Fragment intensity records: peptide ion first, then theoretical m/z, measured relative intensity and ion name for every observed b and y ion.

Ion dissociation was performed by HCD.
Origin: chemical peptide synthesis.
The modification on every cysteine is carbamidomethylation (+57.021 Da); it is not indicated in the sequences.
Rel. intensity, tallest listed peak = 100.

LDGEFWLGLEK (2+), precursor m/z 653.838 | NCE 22
147.113, 19 y1 / 229.118, 68 b2 / 276.155, 40 y2 / 286.140, 16 b3 / 389.239, 10 y3 / 415.182, 44 b4
446.261, 78 y4 / 446.750, 5 y7²⁺ / 539.782, 5 y9²⁺ / 559.345, 53 y5 / 562.251, 20 b5 / 597.295, 18 y10²⁺
745.424, 85 y6 / 748.330, 24 b6 / 861.414, 19 b7 / 892.493, 100 y7 / 918.436, 7 b8 / 1021.535, 15 y8
1031.520, 11 b9 / 1078.557, 78 y9 / 1160.562, 8 b10 / 1193.584, 58 y10

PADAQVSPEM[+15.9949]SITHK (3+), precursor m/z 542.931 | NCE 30
147.113, 49 y1 / 169.097, 20 b2 / 284.124, 35 b3 / 284.172, 12 y2 / 355.161, 20 b4 / 385.219, 19 y3
479.737, 100 y8²⁺ / 483.220, 98 b5 / 523.253, 39 y9²⁺ / 582.288, 52 b6 / 585.336, 25 y5 / 669.320, 24 b7
729.848, 14 y13²⁺ / 732.371, 26 y6 / 861.413, 18 y7 / 958.466, 99 y8 / 1045.498, 24 y9

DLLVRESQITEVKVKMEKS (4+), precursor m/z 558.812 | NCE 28
106.050, 7 y1 / 229.118, 21 b2 / 234.145, 3 y2 / 342.202, 5 b3 / 393.553, 1 y10³⁺ / 407.227, 1 b7²⁺
431.248, 1 y11³⁺ / 471.256, 1 b8²⁺ / 474.781, 4 y8²⁺ / 539.302, 4 y9²⁺ / 589.826, 14 y10²⁺ / 597.372, 1 b5
597.993, 9 y15³⁺ / 631.015, 42 y16³⁺ / 646.368, 10 y11²⁺ / 668.710, 100 y17³⁺ / 706.405, 1 y18³⁺ / 709.733, 2 b18³⁺
710.397, 4 y12²⁺ / 721.391, 3 y6 / 849.486, 2 y7 / 941.505, 4 b8 / 948.555, 2 y8

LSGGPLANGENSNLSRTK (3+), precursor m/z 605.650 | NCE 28
147.113, 1 y1 / 201.123, 23 b2 / 248.160, 1 y2 / 258.145, 1 b3 / 315.166, 5 b4 / 404.262, 1 y3
412.219, 2 b5 / 460.251, 2 y8²⁺ / 491.294, 4 y4 / 524.773, 1 y9²⁺ / 525.303, 1 b6 / 553.283, 3 y10²⁺
596.340, 1 b7 / 604.378, 2 y5 / 610.305, 14 y11²⁺ / 645.823, 24 y12²⁺ / 702.365, 8 y13²⁺ / 718.421, 2 y6
750.892, 46 y14²⁺ / 779.403, 20 y15²⁺ / 805.453, 2 y7 / 807.913, 100 y16²⁺ / 834.919, 1 b17²⁺ / 851.429, 91 y17²⁺
919.496, 4 y8 / 1048.538, 1 y9 / 1105.560, 4 y10 / 1219.603, 7 y11 / 1290.640, 4 y12 / 1403.724, 1 y13

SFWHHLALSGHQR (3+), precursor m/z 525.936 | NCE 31
175.119, 45 y1 / 220.622, 11 y3²⁺ / 235.108, 18 b2 / 292.649, 12 y5²⁺ / 303.178, 13 y2 / 348.156, 8 b5²⁺
349.191, 20 y6²⁺ / 404.698, 32 b6²⁺ / 440.217, 46 b7²⁺ / 441.251, 6 y8²⁺ / 496.759, 14 b8²⁺ / 497.258, 50 y4
509.781, 44 y9²⁺ / 578.310, 52 y10²⁺ / 584.290, 100 y5 / 671.350, 47 y11²⁺ / 695.305, 34 b5 / 697.374, 52 y6
744.884, 5 y12²⁺ / 768.411, 54 y7 / 808.389, 9 b6 / 879.426, 27 b7 / 881.495, 29 y8 / 1018.554, 28 y9

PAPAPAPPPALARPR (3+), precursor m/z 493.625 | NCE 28
169.097, 25 b2 / 175.119, 8 y1 / 266.150, 4 b3 / 337.187, 6 b4 / 439.272, 2 y8²⁺ / 487.798, 25 y9²⁺
523.317, 4 y10²⁺ / 571.843, 39 y11²⁺ / 602.330, 3 b7 / 604.351, 100 b13²⁺ / 607.362, 6 y12²⁺ / 655.888, 19 y13²⁺

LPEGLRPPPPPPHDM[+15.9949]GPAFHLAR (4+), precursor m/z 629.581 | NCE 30
175.119, 6 y1 / 211.144, 11 b2 / 340.187, 2 b3 / 359.240, 2 y3 / 382.227, 2 b7²⁺ / 406.232, 2 y7²⁺
430.753, 7 b8²⁺ / 479.279, 7 b9²⁺ / 496.299, 3 y4 / 508.261, 2 y9²⁺ / 565.774, 3 y10²⁺ / 601.307, 100 b17³⁺
617.310, 5 y17³⁺ / 634.304, 5 y11²⁺ / 669.344, 3 y18³⁺ / 682.830, 9 y12²⁺ / 726.046, 19 y20³⁺ / 731.356, 14 y13²⁺
769.060, 33 y21³⁺ / 779.883, 9 y14²⁺ / 801.411, 44 y22³⁺ / 828.409, 4 y15²⁺ / 925.462, 3 y17²⁺ / 1015.514, 6 y9

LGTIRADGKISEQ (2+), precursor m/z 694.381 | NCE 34
147.076, 100 y1 / 171.113, 14 b2 / 272.160, 9 b3 / 276.119, 13 y2 / 363.151, 18 y3 / 385.245, 1 b4
456.767, 15 b9²⁺ / 476.235, 4 y4 / 513.309, 26 b10²⁺ / 541.346, 11 b5 / 556.825, 20 b11²⁺ / 604.330, 3 y5
609.328, 4 y11²⁺ / 621.346, 29 b12²⁺ / 637.839, 6 y12²⁺ / 661.352, 8 y6 / 727.410, 53 b7 / 776.378, 3 y7
784.431, 18 b8 / 847.416, 3 y8 / 912.526, 82 b9 / 1003.517, 2 y9 / 1025.610, 38 b10 / 1112.642, 12 b11
1116.601, 2 y10 / 1241.685, 12 b12 / 1274.670, 3 y12